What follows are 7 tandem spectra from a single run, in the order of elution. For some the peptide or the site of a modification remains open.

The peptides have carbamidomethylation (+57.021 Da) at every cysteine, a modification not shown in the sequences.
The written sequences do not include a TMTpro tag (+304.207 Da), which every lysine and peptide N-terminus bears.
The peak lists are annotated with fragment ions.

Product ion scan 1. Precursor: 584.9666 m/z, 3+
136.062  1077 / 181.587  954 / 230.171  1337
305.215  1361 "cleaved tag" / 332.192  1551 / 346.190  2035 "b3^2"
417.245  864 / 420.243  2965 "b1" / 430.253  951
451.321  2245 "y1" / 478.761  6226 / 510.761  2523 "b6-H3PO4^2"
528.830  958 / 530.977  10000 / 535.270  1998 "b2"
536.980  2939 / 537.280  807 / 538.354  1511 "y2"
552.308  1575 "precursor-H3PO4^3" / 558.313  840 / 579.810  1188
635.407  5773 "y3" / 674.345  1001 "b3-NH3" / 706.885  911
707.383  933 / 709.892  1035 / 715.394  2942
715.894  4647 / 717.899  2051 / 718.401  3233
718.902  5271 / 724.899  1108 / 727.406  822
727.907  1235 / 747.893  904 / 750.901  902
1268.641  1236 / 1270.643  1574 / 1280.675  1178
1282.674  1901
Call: DDRM[Oxidation]IS[Phospho]PSK
Reliability: secure
PTMs: oxidation on M4 and phosphorylation on S6; Theoretical neutral mass: 1751.8774 Da; Precursor mass error: +0.3 ppm; Matched intensity: 27%

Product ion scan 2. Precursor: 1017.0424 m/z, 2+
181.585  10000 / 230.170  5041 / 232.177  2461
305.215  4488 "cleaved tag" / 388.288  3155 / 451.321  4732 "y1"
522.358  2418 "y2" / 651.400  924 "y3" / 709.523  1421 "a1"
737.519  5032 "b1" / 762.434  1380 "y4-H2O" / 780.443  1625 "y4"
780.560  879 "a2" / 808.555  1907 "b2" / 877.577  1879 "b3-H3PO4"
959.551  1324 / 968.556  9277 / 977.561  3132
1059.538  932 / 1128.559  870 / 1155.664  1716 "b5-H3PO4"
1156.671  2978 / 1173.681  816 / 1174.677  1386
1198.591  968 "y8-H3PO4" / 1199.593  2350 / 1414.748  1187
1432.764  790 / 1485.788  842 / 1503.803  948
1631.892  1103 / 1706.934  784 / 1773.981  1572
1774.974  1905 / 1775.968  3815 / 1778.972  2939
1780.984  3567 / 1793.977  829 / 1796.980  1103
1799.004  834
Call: KAS[Phospho]YDEEAK
Reliability: secure
PTMs: phosphorylation on S3; Theoretical neutral mass: 2032.0700 Da; Precursor mass error: +0.1 ppm; Matched intensity: 31%

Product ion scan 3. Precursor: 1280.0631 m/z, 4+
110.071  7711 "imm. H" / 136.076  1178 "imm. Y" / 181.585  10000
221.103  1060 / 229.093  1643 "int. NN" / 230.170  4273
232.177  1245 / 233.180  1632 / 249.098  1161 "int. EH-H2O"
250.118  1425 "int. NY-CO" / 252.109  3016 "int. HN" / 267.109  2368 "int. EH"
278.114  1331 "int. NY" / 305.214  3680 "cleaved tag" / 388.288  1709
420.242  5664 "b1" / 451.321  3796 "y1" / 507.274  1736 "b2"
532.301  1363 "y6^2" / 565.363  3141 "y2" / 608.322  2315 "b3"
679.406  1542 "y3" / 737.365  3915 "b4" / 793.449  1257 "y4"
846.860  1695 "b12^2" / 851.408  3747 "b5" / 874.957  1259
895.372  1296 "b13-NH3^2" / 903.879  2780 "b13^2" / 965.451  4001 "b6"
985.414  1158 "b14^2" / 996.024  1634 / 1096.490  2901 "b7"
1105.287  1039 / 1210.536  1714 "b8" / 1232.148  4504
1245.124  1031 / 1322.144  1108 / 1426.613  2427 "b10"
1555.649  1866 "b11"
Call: DSTENNMNTDEHNYYNNGNIS[Phospho]SNDLENNIQTNNRNNNK
Reliability: outside chance
Runners-up: DSTENNMNTDEHNYYNNGNISS[Phospho]NDLENNIQTNNRNNNK (outside chance); DSTENNMNTDEHNYYNNGNISSNDLENNIQT[Phospho]NNRNNNK (outside chance)
The site of the modification is ambiguous.

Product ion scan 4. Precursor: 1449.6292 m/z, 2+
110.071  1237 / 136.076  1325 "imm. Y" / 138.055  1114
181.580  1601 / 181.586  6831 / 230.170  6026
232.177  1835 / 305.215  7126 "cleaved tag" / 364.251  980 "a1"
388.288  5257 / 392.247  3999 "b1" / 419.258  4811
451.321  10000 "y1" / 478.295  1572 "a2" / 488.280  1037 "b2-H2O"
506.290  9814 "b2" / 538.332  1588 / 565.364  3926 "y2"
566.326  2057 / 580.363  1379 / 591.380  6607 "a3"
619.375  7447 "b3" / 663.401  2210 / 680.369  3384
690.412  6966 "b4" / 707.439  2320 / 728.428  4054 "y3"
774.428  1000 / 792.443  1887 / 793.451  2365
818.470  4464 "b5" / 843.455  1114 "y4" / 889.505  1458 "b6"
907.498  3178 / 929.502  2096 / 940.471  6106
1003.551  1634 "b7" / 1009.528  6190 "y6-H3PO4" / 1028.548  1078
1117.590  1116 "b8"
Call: SNIAQANNS[Phospho]DDNYPS[Phospho]DYNK
Reliability: secure
PTMs: phosphorylation on S9 and phosphorylation on S15; Theoretical neutral mass: 2897.2403 Da; Precursor mass error: +1.2 ppm; Matched intensity: 58%

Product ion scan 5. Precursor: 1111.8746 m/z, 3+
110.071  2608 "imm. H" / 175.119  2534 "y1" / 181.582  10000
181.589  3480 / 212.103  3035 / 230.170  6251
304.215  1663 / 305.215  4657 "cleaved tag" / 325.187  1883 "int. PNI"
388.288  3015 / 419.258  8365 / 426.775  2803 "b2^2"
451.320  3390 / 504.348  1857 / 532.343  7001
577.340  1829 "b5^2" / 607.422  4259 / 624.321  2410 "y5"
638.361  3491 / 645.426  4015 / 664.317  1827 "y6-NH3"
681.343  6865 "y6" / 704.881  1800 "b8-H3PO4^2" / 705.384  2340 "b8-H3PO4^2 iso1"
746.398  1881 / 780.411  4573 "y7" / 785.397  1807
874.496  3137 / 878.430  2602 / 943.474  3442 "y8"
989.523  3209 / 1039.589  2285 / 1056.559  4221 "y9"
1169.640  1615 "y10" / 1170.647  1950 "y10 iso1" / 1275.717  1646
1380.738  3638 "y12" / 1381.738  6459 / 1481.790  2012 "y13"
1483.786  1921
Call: KDETAAS[Phospho]DCADTPNILYVGPHQSR
Reliability: probable
Runners-up: KDET[Phospho]AASDCADTPNILYVGPHQSR (outside chance)
The site of the modification is ambiguous.
PTMs: phosphorylation on S7; Theoretical neutral mass: 3332.5994 Da; Precursor mass error: +0.8 ppm; Matched intensity: 38%

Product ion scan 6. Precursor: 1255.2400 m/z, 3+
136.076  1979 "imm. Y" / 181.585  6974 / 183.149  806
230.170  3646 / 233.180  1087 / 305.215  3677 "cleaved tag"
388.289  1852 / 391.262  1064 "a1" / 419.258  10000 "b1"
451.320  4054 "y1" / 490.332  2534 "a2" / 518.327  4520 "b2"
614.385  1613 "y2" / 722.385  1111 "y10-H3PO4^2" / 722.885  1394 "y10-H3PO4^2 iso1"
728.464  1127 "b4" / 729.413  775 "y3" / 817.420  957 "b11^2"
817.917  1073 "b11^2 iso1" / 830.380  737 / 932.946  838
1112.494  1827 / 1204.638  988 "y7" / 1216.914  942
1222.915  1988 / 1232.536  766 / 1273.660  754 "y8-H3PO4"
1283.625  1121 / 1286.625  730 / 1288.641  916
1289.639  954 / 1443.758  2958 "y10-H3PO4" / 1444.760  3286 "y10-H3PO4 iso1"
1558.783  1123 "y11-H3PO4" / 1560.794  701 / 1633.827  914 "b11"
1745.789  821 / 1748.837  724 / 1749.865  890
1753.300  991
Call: NVPLYNERNNDDDEDDGIS[Phospho]STMRDYK
Reliability: favoured
Runners-up: NVPLYNERNNDDDEDDGISS[Phospho]TMRDYK (outside chance)
The site of the modification is ambiguous.

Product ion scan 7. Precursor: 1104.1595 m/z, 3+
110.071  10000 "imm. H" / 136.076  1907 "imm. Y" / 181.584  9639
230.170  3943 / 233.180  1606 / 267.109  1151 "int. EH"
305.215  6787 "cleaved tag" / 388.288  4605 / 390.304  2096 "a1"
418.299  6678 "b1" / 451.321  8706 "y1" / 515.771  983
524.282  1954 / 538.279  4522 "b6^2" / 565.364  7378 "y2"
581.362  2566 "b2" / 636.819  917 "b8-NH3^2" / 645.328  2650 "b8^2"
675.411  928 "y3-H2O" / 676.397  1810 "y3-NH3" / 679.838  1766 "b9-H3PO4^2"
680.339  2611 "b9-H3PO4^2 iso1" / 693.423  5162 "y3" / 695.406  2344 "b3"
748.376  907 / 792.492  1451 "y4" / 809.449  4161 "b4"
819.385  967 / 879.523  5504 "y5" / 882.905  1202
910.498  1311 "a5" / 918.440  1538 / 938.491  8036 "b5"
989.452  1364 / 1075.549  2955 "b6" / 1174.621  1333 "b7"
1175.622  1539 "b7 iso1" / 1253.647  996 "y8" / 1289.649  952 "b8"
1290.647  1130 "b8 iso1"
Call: LYNNEHVDS[Phospho]YDS[Phospho]GVDCVSVQNK
Reliability: favoured
Runners-up: LYNNEHVDS[Phospho]Y[Phospho]DSGVDCVSVQNK (outside chance)
The site of the modification is ambiguous.

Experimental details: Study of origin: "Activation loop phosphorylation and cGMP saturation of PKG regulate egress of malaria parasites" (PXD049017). Species sampled: Plasmodium falciparum 3D7. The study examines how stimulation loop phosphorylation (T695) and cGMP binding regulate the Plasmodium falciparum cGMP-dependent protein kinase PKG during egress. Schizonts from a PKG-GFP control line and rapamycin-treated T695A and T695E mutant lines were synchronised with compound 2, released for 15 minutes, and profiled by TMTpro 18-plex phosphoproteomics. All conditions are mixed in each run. Recorded for this sample: strain: 3D7; material: schizonts; treatment: compound 2 for 2 h then washout for 15 min; extract: phosphopeptides (SMOAC TiO2 and Fe-NTA), high pH reversed-phase fraction; tmt mix: PKG-GFP control, pkg T695A and pkg T695E lines (rapamycin treated), 3 biological x 2 technical replicates; fraction: 4. The proteins had been digested by trypsin. Instrument and fragmentation method: Orbitrap Eclipse, HCD.